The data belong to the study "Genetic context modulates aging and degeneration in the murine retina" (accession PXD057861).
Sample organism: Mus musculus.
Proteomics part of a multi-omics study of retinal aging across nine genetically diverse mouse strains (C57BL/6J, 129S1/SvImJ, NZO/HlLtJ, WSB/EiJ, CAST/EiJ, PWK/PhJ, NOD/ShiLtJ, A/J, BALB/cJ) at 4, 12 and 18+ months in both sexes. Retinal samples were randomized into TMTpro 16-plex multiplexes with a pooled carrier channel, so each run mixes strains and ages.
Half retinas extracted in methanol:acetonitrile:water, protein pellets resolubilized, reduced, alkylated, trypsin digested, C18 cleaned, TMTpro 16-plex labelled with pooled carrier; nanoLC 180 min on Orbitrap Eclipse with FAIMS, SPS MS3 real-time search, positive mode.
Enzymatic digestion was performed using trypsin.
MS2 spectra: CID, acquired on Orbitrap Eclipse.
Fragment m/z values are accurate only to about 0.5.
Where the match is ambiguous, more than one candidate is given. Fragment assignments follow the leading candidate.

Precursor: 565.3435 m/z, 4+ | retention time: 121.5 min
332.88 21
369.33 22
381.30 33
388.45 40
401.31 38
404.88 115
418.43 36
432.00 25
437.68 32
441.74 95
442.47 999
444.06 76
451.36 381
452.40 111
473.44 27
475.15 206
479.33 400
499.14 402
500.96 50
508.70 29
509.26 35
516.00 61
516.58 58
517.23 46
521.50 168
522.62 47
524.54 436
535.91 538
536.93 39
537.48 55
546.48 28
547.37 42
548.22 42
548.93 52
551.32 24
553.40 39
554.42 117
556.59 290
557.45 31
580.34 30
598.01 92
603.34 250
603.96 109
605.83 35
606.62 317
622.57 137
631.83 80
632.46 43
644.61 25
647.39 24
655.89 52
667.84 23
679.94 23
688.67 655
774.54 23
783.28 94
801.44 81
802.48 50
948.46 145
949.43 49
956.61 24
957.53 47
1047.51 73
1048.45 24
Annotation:
  451.36 y1 +K(tmtpro)
  442.47 y2^2 +K(tmtpro)
  499.14 y3^2 +L
  606.62 y5^2 +SQ
  404.88 y5^3
  603.34 y9^3
  801.44 b3 +(tmtpro)-FWY
  948.46 b4 +F
  1047.51 b5 +V
  524.54 b5^2
  631.83 b7^2 +SQ
  688.67 b8^2 +L
  452.40 y1 M+1
  802.48 b3 M+1
  949.43 b4 M+1
  1048.45 b5 M+1
Best candidate: (tmtpro)-FWYFVSQLK(tmtpro)K(tmtpro) [high]
Modifications: a TMTpro tag on the N-terminus, a TMTpro tag on K9 and a TMTpro tag on K10 | Elemental formula: C93[13C]21H171N17[15N]6O23 | Precursor error: +0.2 ppm | Intensity explained: 53% | Backbone bonds with an ion: 7 of 9 | Protein match: Large ribosomal subunit protein eL20 (Rpl18a, P62717) | Residues: 44-53 | Species: Mus musculus | Observed mass: 2257.345 Da | Order not shown by the fragments: W2-Y3, S6-Q7